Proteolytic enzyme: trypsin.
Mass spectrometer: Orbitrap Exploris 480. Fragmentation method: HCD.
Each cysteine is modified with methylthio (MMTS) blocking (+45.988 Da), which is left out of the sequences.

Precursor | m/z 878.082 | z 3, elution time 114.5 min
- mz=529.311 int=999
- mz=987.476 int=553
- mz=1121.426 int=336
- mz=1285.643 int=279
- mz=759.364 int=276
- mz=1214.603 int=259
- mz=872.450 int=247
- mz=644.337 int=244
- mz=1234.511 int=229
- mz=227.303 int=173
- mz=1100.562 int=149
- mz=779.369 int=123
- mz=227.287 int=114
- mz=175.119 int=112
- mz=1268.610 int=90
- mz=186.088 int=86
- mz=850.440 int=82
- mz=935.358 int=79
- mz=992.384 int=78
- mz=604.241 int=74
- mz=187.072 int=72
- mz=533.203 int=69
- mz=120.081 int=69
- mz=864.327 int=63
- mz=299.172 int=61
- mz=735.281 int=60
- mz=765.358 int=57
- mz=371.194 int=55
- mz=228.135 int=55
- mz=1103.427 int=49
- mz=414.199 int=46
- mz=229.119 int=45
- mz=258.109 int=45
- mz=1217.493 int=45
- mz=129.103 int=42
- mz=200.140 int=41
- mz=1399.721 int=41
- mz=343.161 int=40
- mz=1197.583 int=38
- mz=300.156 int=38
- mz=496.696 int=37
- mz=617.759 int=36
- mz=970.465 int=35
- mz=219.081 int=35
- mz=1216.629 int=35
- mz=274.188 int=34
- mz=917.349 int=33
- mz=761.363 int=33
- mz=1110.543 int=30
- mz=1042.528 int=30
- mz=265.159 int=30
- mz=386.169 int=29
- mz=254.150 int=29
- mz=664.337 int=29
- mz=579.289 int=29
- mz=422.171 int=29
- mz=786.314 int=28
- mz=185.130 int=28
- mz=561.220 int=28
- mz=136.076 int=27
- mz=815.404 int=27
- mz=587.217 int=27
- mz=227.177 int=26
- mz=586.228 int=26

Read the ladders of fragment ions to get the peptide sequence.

Precursor record: m/z 878.082 | charge 3+ | neutral mass 2631.224 Da.

y series from the C-terminal end, starting value H2O + H+ (19.018):
y1 175.119: +156.101 = R
y2 274.188: +99.069 = V
y? 529.311: +255.123 = a stretch that the mass alone does not identify
y? 644.337: +115.026 = D
y? 759.364: +115.027 = D
y? 872.450: +113.086 = L/I
y? 987.476: +115.026 = D
y? 1100.562: +113.086 = L/I
y? 1214.603: +114.041 = N
y? 1285.643: +71.040 = A
From the last y ion to the whole peptide (MH+): 1346.59 = a stretch that the mass alone does not identify

Stepping through the b ions from the N-terminus, beginning from a proton (1.007):
b2 219.081: +218.074 = possibly A + M(+15.99), or M + S
b? 533.203: +314.122 = possibly Q + W
b? 604.241: +71.038 = A
b? 735.281: +131.040 = M
b? 864.327: +129.046 = maybe E
b? 935.358: +71.031 = A
b? 992.384: +57.026 = G
b? 1121.426: +129.042 = E
b? 1234.511: +113.085 = L/I

Between the cleavages of b 1234.511 and y 1285.643, by the precursor mass: 113.08 = L/I

That gives <gap 218.074><gap 314.122>AM<gap 129.046>AGELLANLDLDD<gap 255.123>VR; these steps do not settle the rest. Any L could be I.

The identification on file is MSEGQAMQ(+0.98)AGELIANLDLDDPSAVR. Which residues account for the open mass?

218.074 Da is MS, whose residues add up to 218.073.
314.122 Da is EGQ, whose residues add up to 314.123.
129.046 Da is Q(+0.98), whose residues add up to 129.043.
255.123 Da is PSA, whose residues add up to 255.122.
The peptide's calculated mass is 2631.216 Da.

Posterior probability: 99%
Matched peaks:
  175.119 y_1
  185.130 IA internal
  186.088 GQ internal
  187.072 EG internal
  200.140 NL-CO internal
  219.081 b_2
  227.177 LI internal
  228.135 NL internal
  229.119 LD internal
  258.109 Q(+0.98)AG internal
  265.159 y_5(2+)
  274.188 y_2
  299.172 IAN internal
  300.156 GEL internal
  343.161 NLD internal
  371.194 AGEL internal
  386.169 EGQA internal
  414.199 ANLD internal
  529.311 y_5
  533.203 b_5
  586.228 b_6-H2O
  587.217 b_6-NH3
  604.241 b_6
  644.337 y_6
  735.281 b_7
  759.364 y_7
  864.327 b_8
  872.450 y_8
  917.349 b_9-H2O
  935.358 b_9
  987.476 y_9
  992.384 b_10
  1100.562 y_10
  1121.426 b_11
  1197.583 y_11-NH3
  1214.603 y_11
  1217.493 b_12-NH3
  1234.511 b_12
  1268.610 y_12-NH3
  1285.643 y_12